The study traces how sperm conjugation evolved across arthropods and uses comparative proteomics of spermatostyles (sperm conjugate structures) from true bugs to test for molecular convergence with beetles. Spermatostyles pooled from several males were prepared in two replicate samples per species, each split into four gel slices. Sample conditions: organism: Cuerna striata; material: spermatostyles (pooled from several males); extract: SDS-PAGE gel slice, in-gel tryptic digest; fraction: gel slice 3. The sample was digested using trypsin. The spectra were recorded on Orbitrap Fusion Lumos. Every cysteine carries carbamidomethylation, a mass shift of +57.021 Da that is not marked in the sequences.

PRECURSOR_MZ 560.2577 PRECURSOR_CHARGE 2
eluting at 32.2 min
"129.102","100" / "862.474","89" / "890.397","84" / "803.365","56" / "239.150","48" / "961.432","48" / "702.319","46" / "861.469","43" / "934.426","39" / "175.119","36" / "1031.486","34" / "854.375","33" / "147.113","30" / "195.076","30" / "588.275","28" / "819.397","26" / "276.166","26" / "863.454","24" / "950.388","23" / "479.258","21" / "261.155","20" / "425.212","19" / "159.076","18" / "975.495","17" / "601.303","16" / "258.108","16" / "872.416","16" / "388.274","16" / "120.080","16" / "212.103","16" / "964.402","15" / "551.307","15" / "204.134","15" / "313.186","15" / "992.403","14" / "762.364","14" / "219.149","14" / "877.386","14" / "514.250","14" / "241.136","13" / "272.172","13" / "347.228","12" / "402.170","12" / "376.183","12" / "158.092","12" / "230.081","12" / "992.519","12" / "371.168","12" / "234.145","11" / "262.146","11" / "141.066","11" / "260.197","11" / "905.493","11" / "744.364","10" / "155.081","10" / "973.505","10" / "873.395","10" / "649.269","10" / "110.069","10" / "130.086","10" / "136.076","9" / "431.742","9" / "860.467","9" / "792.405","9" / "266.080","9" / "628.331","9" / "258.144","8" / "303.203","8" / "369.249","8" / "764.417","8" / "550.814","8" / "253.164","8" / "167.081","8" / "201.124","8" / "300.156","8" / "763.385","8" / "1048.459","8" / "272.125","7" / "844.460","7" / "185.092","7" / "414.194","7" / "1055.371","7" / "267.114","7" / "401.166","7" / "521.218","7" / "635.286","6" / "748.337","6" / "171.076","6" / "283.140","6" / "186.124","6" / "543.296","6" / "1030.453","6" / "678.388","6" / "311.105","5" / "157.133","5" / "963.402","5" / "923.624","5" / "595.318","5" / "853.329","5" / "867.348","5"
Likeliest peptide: ASASTNYYSR
Confidence: near certain
Modified residues: none
Monoisotopic mass: 1118.4993 Da
Intensity explained: 24%
Cleavages seen: 9 of 9
Source protein: Dehydrogenase E1 component domain-containing protein (g.38462, A0A1B6FF53)
Residues: 46-55
Observed mass: 1118.501 Da
Peak identities:
* 175.119 = y1
* 262.146 = y2
* 425.212 = y3
* 588.275 = y4
* 702.319 = y5
* 803.365 = y6
* 890.397 = y7
* 961.432 = y8
* 1048.459 = y9
* 159.076 = b2
* 158.092 = y1-NH3
* 1030.453 = y9-H2O
* 141.066 = b2-H2O
* 212.103 = b3-H2O
* 136.076 = imm. Y